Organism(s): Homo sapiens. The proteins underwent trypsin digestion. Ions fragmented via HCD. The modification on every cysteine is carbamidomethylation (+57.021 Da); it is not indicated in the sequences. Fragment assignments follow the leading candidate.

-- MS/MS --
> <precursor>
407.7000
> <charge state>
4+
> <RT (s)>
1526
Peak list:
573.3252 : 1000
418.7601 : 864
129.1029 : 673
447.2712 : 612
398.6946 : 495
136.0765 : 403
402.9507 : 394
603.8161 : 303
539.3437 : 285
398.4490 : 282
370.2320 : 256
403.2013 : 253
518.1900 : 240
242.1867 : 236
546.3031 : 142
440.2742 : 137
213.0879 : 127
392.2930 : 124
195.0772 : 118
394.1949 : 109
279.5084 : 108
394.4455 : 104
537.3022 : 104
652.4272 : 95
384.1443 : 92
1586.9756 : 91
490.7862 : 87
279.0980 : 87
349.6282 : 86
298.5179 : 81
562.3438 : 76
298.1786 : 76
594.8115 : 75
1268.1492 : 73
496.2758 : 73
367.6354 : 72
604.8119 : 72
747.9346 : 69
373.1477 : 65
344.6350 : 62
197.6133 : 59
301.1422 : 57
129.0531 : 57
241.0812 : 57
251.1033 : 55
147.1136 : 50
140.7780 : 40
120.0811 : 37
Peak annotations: 147.11 = y1; 440.27 = y3; 539.34 = y4; 652.43 = y5; 370.23 = y6++; 418.76 = y7++; 279.51 = y7+++; 447.27 = y8++; 298.52 = y8+++; 490.79 = y9++; 241.08 = b2; 129.10 = y1-H2O; 546.30 = y10-H2O++; 603.82 = y11-H2O++; 213.09 = a2; 403.20 = parent-H2O++++; 251.10 = internal YD-CO; 279.10 = internal YD; 298.18 = internal PSI; 136.08 = imm. Y
Peptide matches:
- (-17.03)-QEYDESGPSIVHRK | 0.99
PTMs: cyclisation to pyroglutamate on the N-terminus
Chemical formula: C70H106N20O25
Precursor mass error: +4.4 ppm
Explained intensity: 52%
Backbone bonds with an ion: 9 of 13
Measured neutral mass: 1626.771 Da
Residues whose order the peaks leave open: Q1-E2, Y3-E5, H12-R13